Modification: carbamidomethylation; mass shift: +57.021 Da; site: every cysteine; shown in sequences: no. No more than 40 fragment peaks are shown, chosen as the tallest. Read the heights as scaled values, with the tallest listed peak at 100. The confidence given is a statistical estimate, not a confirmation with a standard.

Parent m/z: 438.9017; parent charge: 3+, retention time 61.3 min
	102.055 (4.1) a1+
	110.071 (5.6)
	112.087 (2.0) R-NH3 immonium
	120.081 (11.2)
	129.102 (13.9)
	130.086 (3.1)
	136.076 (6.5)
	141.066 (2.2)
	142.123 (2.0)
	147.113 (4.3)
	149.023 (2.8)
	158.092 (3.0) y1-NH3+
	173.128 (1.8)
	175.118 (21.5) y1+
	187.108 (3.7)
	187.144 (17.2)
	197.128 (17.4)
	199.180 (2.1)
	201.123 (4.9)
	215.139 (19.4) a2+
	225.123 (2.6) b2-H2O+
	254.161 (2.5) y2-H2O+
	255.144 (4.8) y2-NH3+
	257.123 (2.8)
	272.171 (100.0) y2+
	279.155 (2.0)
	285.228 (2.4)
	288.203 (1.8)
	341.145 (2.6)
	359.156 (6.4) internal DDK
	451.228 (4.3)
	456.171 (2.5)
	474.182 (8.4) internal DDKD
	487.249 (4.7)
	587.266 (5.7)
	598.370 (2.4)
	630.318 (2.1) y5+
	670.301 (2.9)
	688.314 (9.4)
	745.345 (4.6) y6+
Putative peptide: ELLTLDDKDPR
Confidence in the match: 0.90
Other candidates: none
Modifications: none; Molecular formula: C56H95N15O21; Calculated monoisotopic mass: 1313.6827 Da; Mass error: +0.4 ppm; Share of listed intensity explained: 56%; Bonds covered: 4 of 10; From protein: Small ribosomal subunit protein uS4 (G4VTQ8); Position in protein: 58-68; Order not shown by the fragments: E1-L5, D7-D9

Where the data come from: Sample source (organism): Schistosoma mansoni. Sample details: material: male posterior third (back end); time: adult, 45 days after mouse infection; sex: male. Digest: trypsin.